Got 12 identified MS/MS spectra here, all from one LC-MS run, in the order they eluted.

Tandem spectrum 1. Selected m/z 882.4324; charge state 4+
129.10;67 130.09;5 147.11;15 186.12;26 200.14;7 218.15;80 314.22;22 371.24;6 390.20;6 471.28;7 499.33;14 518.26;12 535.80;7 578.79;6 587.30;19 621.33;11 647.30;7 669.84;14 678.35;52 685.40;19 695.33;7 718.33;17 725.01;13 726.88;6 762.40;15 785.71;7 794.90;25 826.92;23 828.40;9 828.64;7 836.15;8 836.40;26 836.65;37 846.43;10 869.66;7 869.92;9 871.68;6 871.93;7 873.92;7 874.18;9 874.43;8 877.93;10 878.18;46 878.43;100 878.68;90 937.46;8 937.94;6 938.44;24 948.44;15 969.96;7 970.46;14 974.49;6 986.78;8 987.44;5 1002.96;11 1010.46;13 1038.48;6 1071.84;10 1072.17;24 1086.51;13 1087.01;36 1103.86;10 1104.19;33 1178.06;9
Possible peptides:
1) GKKGKADAGKEGNNPAENGDAKTDQAQKAEGAGDAK 99%
Formula: C142H236N48O57
Matched intensity: 81%
Organism: Homo sapiens
Interpreted peaks:
129.10	y1-18
130.09	y1-17
147.11	y1
186.12	b2
200.14	y2-18
218.15	y2
314.22	b3
371.24	b4
390.20	y4
471.28	b10(2+)
499.33	b5
518.26	y6
535.80	b11(2+)
578.79	y12-17(2+)
587.30	y12(2+)
621.33	b13(2+)
647.30	y7
669.84	b14-17(2+)
678.35	b14(2+)
685.40	b7
695.33	y14(2+)
718.33	y8
726.88	b15(2+)
762.40	b16(2+)
794.90	y16(2+)
826.92	b17(2+)
836.15	y34(4+)
836.40	y34(4+)+i
836.65	y34(4+)+2i
846.43	y9
877.93	p-18(4+)
878.18	p-17(4+)
878.43	p-17(4+)+i
878.68	p-17(4+)+2i
937.94	y19(2+)
969.96	b20(2+)
970.46	b20(2+)+i
974.49	y10
1071.84	y33(3+)
1072.17	y33(3+)+i
1086.51	y22(2+)
1103.86	b34(3+)
1104.19	b34(3+)+i

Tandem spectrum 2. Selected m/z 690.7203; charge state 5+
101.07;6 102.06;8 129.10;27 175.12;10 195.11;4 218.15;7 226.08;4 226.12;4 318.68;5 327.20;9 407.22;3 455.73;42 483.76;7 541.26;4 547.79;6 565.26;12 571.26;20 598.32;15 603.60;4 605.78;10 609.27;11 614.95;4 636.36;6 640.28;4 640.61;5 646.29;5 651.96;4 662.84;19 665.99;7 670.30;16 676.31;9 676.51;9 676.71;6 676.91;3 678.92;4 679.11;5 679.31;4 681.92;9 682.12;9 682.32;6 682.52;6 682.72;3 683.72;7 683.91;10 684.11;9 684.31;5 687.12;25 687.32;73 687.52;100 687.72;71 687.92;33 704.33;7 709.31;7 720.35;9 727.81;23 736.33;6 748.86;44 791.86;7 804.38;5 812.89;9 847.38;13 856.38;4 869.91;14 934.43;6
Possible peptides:
1) QRQPREDGNEEDKENQGDETQGQQPPQRR 99%
Formula: C135H217N51O56
Matched intensity: 78%
Organism: Homo sapiens
Interpreted peaks:
101.07	a1
102.06	imm E
175.12	y1
195.11	internal PP
226.12	internal QP
318.68	y5-17(2+)
327.20	y5(2+)
455.73	b7(2+)
483.76	y8(2+)
541.26	b9(2+)
547.79	y9(2+)
571.26	b14(3+)
598.32	y10(2+)
605.78	b10(2+)
609.27	b15(3+)
636.36	y5-17
651.96	b16(3+)
662.84	y11(2+)
665.99	y17(3+)
670.30	b11(2+)
687.12	p-18(5+)
687.32	p-17(5+)
687.52	p-17(5+)+i
687.72	p-17(5+)+2i
687.92	p-17(5+)+3i
704.33	y18(3+)
709.31	b18(3+)
720.35	y12(2+)
727.81	b12(2+)
748.86	y13(2+)
791.86	b13(2+)
804.38	y14-17(2+)
812.89	y14(2+)
847.38	y22(3+)
856.38	b14(2+)
869.91	y15(2+)
934.43	y16(2+)

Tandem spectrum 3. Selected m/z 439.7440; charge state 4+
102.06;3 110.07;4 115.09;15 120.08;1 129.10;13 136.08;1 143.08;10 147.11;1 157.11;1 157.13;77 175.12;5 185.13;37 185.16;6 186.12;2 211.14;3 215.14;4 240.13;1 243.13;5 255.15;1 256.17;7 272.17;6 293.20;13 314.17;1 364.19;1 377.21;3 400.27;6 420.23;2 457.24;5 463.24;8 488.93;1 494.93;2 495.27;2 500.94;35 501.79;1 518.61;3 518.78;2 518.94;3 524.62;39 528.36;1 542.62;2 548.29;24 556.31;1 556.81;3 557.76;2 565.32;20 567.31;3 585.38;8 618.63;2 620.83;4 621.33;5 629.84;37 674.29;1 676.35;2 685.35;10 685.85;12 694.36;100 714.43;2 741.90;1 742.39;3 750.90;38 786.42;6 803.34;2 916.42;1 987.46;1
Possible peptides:
1) LAALEEQRMEGKKPR 99%
Formula: C74H130N24O23S
Matched intensity: 89%
Organism: Homo sapiens
Interpreted peaks:
102.06	imm E
115.09	internal AA-28
143.08	internal AA
157.11	y1-18
157.13	a2
175.12	y1
185.13	b2
186.12	internal GK
215.14	internal LE-28
243.13	internal LE
255.15	y2-17
256.17	b3
272.17	y2
293.20	y5(2+)
314.17	internal ALE
377.21	y9(3+)
400.27	y3
420.23	y10(3+)
463.24	y11(3+)
500.94	y12(3+)
524.62	y13(3+)
528.36	y4
548.29	y14(3+)
556.31	y9-18(2+)
556.81	y9-17(2+)
565.32	y9(2+)
585.38	y5
620.83	y10-18(2+)
621.33	y10-17(2+)
629.84	y10(2+)
685.35	y11-18(2+)
685.85	y11-17(2+)
694.36	y11(2+)
714.43	y6
741.90	y12-18(2+)
742.39	y12-17(2+)
750.90	y12(2+)
786.42	y13(2+)

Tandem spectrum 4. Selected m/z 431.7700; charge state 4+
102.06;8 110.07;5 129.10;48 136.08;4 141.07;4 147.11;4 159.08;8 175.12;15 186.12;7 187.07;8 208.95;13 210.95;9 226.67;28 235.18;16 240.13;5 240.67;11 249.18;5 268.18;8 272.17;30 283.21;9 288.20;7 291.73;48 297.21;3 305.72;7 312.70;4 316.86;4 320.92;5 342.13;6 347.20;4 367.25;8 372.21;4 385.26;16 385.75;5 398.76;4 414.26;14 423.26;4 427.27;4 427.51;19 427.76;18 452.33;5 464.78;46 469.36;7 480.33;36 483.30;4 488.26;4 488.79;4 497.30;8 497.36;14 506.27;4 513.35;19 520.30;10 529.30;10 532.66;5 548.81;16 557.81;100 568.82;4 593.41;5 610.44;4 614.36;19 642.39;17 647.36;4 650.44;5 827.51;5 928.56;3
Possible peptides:
1) KRVLLGETGKEKLPR 99%
Formula: C76H138N24O21
Matched intensity: 67%
Organism: Homo sapiens
Interpreted peaks:
102.06	imm E
141.07	internal TG-18
159.08	internal TG
175.12	y1
186.12	internal GK
187.07	internal GE
240.67	b4-17(2+)
249.18	b4(2+)
268.18	b2-17
272.17	y2
297.21	b5-17(2+)
305.72	b5(2+)
312.70	y5-18(2+)
367.25	b3-17
372.21	y10(3+)
385.26	y3
385.75	y6(2+)
398.76	b7(2+)
414.26	y7(2+)
427.27	p-18(4+)
427.51	p-17(4+)
427.76	p-17(4+)+i
464.78	y8(2+)
469.36	a4
480.33	b4-17
497.36	b4
513.35	y4
520.30	y9-18(2+)
529.30	y9(2+)
532.66	y14(3+)
548.81	y10-18(2+)
557.81	y10(2+)
593.41	b5-17
610.44	b5
614.36	y11(2+)
642.39	y5
650.44	b6-17
827.51	y7
928.56	y8

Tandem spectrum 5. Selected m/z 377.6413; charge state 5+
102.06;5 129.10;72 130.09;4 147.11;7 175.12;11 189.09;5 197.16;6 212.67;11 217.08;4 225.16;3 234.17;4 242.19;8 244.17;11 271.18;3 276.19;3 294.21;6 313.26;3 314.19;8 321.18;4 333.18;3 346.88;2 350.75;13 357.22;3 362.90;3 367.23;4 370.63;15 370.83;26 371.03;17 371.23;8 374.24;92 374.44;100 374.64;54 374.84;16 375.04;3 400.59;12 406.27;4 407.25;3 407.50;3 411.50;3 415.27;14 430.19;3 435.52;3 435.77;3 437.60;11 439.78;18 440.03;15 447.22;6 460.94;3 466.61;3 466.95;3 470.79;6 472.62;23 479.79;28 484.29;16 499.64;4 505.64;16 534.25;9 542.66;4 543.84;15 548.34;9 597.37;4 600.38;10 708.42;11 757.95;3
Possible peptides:
1) KLKVSELKEELKKRR 99%
Formula: C83H154N26O23
Matched intensity: 59%
Organism: Homo sapiens
Interpreted peaks:
102.06	imm E
175.12	y1
225.16	b2-17
234.17	y5(3+)
242.19	b2
294.21	y4(2+)
314.19	y2-17
350.75	y5(2+)
362.90	y8(3+)
374.24	p-17(5+)
374.44	p-17(5+)+i
374.64	p-17(5+)+2i
374.84	p-17(5+)+3i
400.59	y9(3+)
406.27	y6-18(2+)
415.27	y6(2+)
470.79	y7-18(2+)
472.62	y11(3+)
479.79	y7(2+)
505.64	y12(3+)
543.84	y8(2+)
548.34	y13(3+)
600.38	y9(2+)
708.42	y11(2+)
757.95	y12(2+)

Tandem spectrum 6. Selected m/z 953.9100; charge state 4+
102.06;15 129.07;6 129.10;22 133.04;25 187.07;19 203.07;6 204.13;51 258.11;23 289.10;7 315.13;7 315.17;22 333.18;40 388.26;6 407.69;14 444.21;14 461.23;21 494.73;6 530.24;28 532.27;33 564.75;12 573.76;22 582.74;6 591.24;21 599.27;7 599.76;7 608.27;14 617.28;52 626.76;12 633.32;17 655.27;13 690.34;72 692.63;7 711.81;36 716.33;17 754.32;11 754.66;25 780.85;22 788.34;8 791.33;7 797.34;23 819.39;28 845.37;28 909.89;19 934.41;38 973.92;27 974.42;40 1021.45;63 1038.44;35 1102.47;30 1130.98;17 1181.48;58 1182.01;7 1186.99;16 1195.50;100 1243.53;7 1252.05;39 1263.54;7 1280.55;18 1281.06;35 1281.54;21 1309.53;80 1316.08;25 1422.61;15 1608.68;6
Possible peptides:
1) NRKEGGGDSSASSPTEEEQEQGEIGAC(cam)SDEGTAQEGK picked at isotope +1 90%
Formula: C147H235N47O70S
Matched intensity: 95%
Organism: Homo sapiens
Interpreted peaks:
102.06	imm E
129.07	internal GA
129.10	y1-18
133.04	imm C(cam)
187.07	internal EG
203.07	internal DS
204.13	y2
258.11	internal EQ
289.10	internal GAC(cam)
315.13	internal EQG
315.17	y3-18
333.18	y3
407.69	b8(2+)
444.21	b14(3+)
461.23	y4
494.73	b10(2+)
530.24	b11(2+)
532.27	y5
564.75	b12-18(2+)
573.76	b12(2+)
591.24	y11(2+)
608.27	b13-18(2+)
617.28	b13(2+)
626.76	y12(2+)
633.32	y6
655.27	y13(2+)
690.34	y7
692.63	b20(3+)
711.81	y14(2+)
716.33	b15(2+)
754.32	b22(3+)
754.66	b22(3+)+i
780.85	b16(2+)
797.34	b23(3+)
819.39	y8
845.37	b17(2+)
909.89	b18(2+)
934.41	y9
973.92	b19(2+)
974.42	b19(2+)+i
1021.45	y10
1038.44	b20(2+)
1102.47	b21(2+)
1130.98	b22(2+)
1181.48	y11
1186.99	b23-17(2+)
1195.50	b23(2+)
1243.53	b24-17(2+)
1252.05	b24(2+)
1280.55	b25(2+)
1281.06	b25(2+)+i
1309.53	y13
1316.08	b26(2+)
1422.61	y14
1608.68	y16

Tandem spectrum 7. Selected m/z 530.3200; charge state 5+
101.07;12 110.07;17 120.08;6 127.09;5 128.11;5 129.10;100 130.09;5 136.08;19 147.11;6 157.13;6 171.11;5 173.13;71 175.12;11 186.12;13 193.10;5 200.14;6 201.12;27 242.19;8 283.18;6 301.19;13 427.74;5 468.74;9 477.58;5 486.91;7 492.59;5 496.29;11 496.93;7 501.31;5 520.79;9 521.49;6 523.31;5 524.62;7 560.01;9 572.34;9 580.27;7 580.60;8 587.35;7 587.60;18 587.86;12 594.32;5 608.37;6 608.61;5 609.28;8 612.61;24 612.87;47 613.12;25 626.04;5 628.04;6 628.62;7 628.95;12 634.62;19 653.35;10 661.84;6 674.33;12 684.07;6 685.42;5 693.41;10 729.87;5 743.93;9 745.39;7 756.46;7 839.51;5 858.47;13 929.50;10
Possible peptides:
1) TVTPAKAVTTPGKKGATPGKALVATPGK 90%
Formula: C118H207N33O35
Matched intensity: 37%
Organism: Homo sapiens
Interpreted peaks:
129.10	y1-18
130.09	y1-17
147.11	y1
173.13	a2
186.12	y2-18
201.12	b2
283.18	y3-18
301.19	y3
560.01	y18(3+)
572.34	y6
684.07	y22(3+)
685.42	y7
756.46	y8
839.51	y18(2+)

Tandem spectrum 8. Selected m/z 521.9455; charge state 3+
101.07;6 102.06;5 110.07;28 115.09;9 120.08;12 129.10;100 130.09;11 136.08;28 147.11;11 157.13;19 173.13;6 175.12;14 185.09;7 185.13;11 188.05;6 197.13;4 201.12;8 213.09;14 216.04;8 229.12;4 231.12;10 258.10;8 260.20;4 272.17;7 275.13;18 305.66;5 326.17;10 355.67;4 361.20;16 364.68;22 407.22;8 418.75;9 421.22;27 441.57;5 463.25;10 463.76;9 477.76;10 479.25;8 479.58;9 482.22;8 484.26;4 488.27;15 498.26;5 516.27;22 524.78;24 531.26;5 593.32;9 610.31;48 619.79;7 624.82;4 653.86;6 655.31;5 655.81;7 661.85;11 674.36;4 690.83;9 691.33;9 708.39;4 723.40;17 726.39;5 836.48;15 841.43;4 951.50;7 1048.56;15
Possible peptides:
1) (ac)-AKHHPDLIFC(cam)RK 99%
Formula: C70H110N22O17S
Matched intensity: 68%
Organism: Homo sapiens
Interpreted peaks:
110.07	imm H
120.08	imm F
129.10	y1-18
130.09	y1-17
147.11	y1
185.09	internal PD-28
201.12	internal DL-28
213.09	internal PD
229.12	internal DL
275.13	internal HH
305.66	y4(2+)
326.17	internal PDL
355.67	b6-18(2+)
361.20	b3-18
364.68	b6(2+)
418.75	y6(2+)
421.22	b7(2+)
441.57	y10(3+)
463.25	y3
477.76	b8(2+)
484.26	y11(3+)
488.27	a4
498.26	b4-18
516.27	b4
524.78	y8(2+)
593.32	y9(2+)
610.31	y4
661.85	y10(2+)
723.40	y5
836.48	y6
841.43	b7
951.50	y7
1048.56	y8

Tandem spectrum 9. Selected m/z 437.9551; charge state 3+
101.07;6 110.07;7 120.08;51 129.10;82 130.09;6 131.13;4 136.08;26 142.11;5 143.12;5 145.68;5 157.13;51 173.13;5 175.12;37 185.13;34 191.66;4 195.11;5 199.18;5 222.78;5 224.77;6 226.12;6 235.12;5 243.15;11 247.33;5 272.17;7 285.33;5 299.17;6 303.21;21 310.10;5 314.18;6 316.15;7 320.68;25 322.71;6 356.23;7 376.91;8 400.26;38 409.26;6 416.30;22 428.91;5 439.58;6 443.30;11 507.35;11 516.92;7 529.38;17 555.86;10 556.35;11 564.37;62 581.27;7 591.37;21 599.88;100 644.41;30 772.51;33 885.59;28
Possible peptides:
1) LANKLKDIIKR 99%
Formula: C59H110N18O15
Matched intensity: 64%
Organism: Homo sapiens
Interpreted peaks:
157.13	a2
175.12	y1
185.13	b2
243.15	internal NK
299.17	b3
303.21	y2
314.18	internal ANK
322.71	y5(2+)
356.23	internal NKL
400.26	y10(3+)
409.26	b4-18
416.30	y3
443.30	y7(2+)
507.35	y8(2+)
529.38	y4
555.86	y9-17(2+)
556.35	y9-17(2+)+i
564.37	y9(2+)
591.37	y10-17(2+)
599.88	y10(2+)
644.41	y5
772.51	y6
885.59	y7

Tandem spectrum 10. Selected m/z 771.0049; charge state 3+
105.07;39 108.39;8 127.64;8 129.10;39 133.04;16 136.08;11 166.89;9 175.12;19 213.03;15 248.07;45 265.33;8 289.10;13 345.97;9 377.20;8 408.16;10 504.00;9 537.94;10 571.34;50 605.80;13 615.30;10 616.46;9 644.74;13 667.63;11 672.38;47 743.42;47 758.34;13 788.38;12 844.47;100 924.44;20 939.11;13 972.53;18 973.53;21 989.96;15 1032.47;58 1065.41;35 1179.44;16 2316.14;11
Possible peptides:
1) SC(cam)SEGREC(cam)VNC(cam)GATATPLWR 99%
Formula: C92H147N31O33S3
Matched intensity: 63%
Organism: Homo sapiens
Interpreted peaks:
133.04	imm C(cam)
175.12	y1
248.07	b2
289.10	internal C(cam)GA
571.34	y4
672.38	y5
743.42	y6
844.47	y7
924.44	y16(2+)
972.53	y9
973.53	y9+i
1032.47	y18(2+)
1065.41	b9
1179.44	b10

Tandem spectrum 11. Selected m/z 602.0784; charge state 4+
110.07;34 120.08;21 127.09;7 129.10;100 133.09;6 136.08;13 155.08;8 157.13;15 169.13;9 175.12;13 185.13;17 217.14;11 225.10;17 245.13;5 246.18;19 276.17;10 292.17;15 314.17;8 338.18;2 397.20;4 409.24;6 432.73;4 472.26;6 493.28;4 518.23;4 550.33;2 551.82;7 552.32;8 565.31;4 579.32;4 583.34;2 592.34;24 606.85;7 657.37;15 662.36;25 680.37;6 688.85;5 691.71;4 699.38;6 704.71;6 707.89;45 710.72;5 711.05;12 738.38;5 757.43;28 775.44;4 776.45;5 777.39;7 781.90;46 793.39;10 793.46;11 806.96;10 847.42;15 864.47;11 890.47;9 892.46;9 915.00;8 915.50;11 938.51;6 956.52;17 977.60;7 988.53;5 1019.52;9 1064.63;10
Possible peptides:
1) FKGPFTDVVTTNLKLRNPSDR 99%
Formula: C107H173N31O32
Matched intensity: 32%
Organism: Homo sapiens
Interpreted peaks:
120.08	imm F
175.12	y1
276.17	b2
314.17	internal DVV
397.20	b7(2+)
472.26	y12(3+)
493.28	y8(2+)
565.31	y20(4+)
606.85	y10(2+)
657.37	y11(2+)
691.71	y18(3+)
699.38	y12-17(2+)
707.89	y12(2+)
710.72	y19(3+)
711.05	y19(3+)+i
757.43	y13(2+)
793.39	b7
806.96	y14(2+)
864.47	y15(2+)
892.46	b8
915.00	y16(2+)
915.50	y16(2+)+i
988.53	y17(2+)

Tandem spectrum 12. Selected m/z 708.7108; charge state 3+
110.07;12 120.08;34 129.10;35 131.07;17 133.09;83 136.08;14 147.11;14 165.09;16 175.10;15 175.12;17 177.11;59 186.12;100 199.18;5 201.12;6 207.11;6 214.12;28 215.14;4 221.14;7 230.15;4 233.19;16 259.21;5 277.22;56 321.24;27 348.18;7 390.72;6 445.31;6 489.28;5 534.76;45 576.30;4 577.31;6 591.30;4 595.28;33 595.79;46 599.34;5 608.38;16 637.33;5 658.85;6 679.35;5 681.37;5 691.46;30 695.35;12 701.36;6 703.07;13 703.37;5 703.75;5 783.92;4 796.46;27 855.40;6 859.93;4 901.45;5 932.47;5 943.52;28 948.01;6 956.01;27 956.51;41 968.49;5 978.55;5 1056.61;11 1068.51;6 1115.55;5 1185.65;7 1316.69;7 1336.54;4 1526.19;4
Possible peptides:
1) NVTKDHIMEIFSTYGKIK 99%
Formula: C96H154N24O28S
Matched intensity: 46%
Organism: Homo sapiens
Interpreted peaks:
110.07	imm H
120.08	imm F
129.10	y1-18
136.08	imm Y
147.11	y1
186.12	a2
214.12	b2
348.18	b6(2+)
445.31	y4
534.76	b9(2+)
591.30	b10(2+)
608.38	y5
658.85	y11(2+)
695.35	b6
783.92	y13(2+)
796.46	y7
943.52	y8
956.01	y16(2+)
956.51	y16(2+)+i
1056.61	y9
1068.51	b9
1185.65	y10
1316.69	y11

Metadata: The sample under study is from Homo sapiens. The sample: strain: K562; material: nuclear fraction; extract: total protein; method: nanoLC-MS/MS Q Exactive Plus, data-dependent; fraction: unfractionated. Proteolysis: trypsin. MS2 fragmentation method: HCD.